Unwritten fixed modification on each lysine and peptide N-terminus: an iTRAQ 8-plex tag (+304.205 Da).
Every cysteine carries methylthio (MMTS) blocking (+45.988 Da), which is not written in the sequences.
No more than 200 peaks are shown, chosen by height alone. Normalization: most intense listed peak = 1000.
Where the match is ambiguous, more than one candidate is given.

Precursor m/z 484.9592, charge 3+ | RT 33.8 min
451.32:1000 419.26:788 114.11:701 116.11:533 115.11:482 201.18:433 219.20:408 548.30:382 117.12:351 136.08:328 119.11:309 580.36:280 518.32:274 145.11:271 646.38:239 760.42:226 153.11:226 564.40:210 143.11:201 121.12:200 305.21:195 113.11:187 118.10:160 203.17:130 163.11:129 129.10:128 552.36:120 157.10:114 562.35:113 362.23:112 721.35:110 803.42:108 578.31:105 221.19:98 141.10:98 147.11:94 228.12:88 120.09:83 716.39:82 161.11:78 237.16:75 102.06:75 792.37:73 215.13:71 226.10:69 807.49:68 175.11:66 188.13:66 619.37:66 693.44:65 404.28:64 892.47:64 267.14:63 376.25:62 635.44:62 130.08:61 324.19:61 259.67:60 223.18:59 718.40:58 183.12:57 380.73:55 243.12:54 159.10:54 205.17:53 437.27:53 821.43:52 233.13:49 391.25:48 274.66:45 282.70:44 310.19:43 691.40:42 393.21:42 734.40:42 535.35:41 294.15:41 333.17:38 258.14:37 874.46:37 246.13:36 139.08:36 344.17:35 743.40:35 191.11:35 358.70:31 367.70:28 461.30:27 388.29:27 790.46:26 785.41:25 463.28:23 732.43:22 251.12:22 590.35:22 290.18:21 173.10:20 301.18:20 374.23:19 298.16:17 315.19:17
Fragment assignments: 451.32 y1, 580.36 y2, 693.44 y3, 807.49 y4, 419.26 b1, 518.32 b2, 646.38 b3, 760.42 b4, 562.35 y2-H2O, 790.46 y4-NH3, 743.40 b4-NH3, 732.43 a4, 305.21 cleaved tag, 113.11 reporter ion, 114.11 reporter ion, 115.11 reporter ion, 116.11 reporter ion, 117.12 reporter ion, 118.10 reporter ion, 119.11 reporter ion
Call: NVQNLEK - 0.98
Mods: only the fixed ones | Monoisotopic mass: 1451.8558 Da | Error: +0.0 ppm | Intensity explained: 47% | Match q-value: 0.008 | Measured neutral mass: 1451.856 Da | Order not shown by the fragments: none

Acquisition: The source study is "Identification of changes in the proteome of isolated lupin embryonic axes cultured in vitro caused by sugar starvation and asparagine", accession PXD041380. Species listed for the study: Lupinus albus and Lupinus mutabilis. Sample conditions: material: embryonic axes; time: 96 h in vitro culture; medium: Heller medium. Protease for the digest: trypsin. Instrument of acquisition: Q Exactive.